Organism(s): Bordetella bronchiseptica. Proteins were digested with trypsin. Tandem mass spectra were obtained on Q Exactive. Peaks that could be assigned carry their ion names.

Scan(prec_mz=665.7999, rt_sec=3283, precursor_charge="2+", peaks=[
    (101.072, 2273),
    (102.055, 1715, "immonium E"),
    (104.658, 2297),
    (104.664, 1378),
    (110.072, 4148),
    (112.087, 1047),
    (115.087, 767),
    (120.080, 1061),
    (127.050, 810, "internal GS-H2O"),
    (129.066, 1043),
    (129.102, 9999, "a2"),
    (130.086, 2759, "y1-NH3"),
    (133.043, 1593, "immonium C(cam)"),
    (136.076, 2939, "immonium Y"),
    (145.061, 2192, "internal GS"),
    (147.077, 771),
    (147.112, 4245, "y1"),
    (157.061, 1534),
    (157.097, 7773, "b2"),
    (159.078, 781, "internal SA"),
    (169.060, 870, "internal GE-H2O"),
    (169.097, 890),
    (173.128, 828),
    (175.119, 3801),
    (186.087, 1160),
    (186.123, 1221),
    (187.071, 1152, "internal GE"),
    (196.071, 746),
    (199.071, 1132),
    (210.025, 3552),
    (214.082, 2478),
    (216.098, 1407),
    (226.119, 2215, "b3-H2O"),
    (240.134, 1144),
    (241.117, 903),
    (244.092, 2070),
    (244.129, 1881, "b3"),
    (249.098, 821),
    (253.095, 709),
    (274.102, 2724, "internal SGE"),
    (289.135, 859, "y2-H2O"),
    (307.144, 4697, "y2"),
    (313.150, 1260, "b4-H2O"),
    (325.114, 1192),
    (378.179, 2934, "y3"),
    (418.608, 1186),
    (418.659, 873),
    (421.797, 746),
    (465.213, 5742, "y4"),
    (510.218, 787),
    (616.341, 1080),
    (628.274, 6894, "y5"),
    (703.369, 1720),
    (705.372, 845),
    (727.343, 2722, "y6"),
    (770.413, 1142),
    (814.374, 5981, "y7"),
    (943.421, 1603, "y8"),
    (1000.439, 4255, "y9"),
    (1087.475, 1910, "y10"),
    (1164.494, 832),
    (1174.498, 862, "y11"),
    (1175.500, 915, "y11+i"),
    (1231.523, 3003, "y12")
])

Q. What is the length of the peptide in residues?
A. It has 13 residues.

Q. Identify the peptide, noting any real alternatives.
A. VGSSGESVYSAC[+57.0215]K
How sure: very strong

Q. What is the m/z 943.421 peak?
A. m/z 943.421 corresponds to y8, i.e. the last 8 residues (ESVYSACK), charge 1+.

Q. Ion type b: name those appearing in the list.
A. b2 and b3.